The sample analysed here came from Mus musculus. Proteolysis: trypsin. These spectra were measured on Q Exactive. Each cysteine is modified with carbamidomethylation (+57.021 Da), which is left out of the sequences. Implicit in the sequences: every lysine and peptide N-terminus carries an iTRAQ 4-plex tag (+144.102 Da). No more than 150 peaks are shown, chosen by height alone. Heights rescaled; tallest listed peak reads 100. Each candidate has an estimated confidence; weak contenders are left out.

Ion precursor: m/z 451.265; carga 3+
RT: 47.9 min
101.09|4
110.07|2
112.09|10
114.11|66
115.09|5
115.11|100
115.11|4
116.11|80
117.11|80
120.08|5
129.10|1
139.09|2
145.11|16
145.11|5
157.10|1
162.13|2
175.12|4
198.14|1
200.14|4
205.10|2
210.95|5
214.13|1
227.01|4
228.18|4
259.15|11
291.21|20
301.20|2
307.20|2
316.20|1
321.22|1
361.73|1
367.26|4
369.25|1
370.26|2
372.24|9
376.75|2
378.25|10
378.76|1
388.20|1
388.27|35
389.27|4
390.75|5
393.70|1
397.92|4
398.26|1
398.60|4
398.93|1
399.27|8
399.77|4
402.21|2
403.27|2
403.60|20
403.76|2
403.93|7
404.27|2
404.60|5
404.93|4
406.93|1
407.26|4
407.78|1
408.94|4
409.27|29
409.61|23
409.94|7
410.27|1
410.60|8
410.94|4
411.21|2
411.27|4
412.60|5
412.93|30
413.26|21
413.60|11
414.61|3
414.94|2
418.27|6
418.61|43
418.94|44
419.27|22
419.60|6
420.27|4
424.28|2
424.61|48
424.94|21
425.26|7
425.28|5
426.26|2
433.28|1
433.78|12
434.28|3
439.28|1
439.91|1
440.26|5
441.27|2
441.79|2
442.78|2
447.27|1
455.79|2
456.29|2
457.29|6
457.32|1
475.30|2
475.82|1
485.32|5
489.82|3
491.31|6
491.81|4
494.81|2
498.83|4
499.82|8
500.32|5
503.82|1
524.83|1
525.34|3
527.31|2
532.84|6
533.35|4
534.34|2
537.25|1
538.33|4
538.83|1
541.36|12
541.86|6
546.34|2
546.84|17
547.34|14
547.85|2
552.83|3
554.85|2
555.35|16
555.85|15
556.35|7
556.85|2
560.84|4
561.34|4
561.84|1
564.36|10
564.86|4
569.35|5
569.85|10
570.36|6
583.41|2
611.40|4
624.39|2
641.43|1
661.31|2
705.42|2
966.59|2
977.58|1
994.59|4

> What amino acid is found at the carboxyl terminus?
K = lysine.

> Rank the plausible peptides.
NLLRRS[+79.9663]PK (99%)

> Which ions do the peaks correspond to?
112.09 R-NH3 immonium; 114.11 tag reporter; 115.11 tag reporter; 115.11 tag reporter; 116.11 tag reporter; 117.11 tag reporter; 145.11 whole tag; 259.15 b(1); 291.21 y(1); 307.20 y(4)-H3PO4²⁺; 321.22 b(4)²⁺; 370.26 y(2)-H2O; 372.24 b(2); 388.27 y(2); 389.27 y(2) isotope; 390.75 b(5)-NH3²⁺; 399.27 b(5)²⁺; 399.77 b(5)²⁺ isotope; 418.61 precursor-H3PO4³⁺; 433.78 b(6)-H3PO4²⁺; 434.28 b(6)-H3PO4²⁺ isotope; 441.79 y(6)-H3PO4²⁺; 457.29 y(3)-H3PO4; 457.32 a(3); 485.32 b(3); 537.25 y(3)-H2O; 624.39 b(4)-NH3; 641.43 b(4)

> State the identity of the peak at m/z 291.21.
m/z 291.21 represents y(1), namely the last residue (K), charge 1+.